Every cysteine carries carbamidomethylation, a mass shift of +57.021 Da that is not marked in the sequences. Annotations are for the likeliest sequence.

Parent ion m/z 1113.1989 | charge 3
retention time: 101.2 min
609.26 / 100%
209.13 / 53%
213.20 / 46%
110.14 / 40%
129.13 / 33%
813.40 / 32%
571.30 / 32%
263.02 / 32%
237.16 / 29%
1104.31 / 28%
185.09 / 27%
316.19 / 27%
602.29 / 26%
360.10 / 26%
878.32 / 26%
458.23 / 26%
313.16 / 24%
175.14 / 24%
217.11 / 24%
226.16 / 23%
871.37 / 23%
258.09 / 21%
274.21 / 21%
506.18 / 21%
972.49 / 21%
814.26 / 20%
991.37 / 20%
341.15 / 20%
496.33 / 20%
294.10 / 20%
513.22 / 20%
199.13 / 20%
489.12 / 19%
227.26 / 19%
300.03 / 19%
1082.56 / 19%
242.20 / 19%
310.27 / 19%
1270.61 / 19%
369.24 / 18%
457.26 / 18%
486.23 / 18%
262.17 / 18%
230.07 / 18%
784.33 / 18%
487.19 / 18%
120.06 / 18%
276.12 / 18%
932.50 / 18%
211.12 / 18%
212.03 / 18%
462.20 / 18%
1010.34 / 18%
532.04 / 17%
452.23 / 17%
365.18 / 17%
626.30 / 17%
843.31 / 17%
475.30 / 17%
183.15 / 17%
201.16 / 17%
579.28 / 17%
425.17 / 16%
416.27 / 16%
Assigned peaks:
- 294.10: y2
- 365.18: y3
- 183.15: y3^2+
- 609.26: y5
- 813.40: y7
- 1270.61: y11
- 262.17: b2
- 878.32: b8
- 991.37: b9
- 496.33: b9^2+
- 1104.31: b10
- 602.29: b11^2+
- 129.13: y1-H2O
- 276.12: y2-H2O
- 120.06: imm F
- 814.26: y7 M+1
Candidate: CTKPGGYNLIVAAM[+15.9949]DTPDFPCTVGFPFAFK, probability 0.90
Mods: oxidation on M14
Calculated mass: 3336.5658 Da
Cleavages seen: 10 of 29
Measured neutral mass: 3336.575 Da

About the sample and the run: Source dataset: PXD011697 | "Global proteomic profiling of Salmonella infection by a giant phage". The sample derives from Salmonella phage SPN3US. Sample conditions: material: cells; medium: M9CA medium with glucose. The digesting enzyme was trypsin. Data were collected on Orbitrap Fusion Lumos. Expect fragment mass errors of up to 0.5 m/z.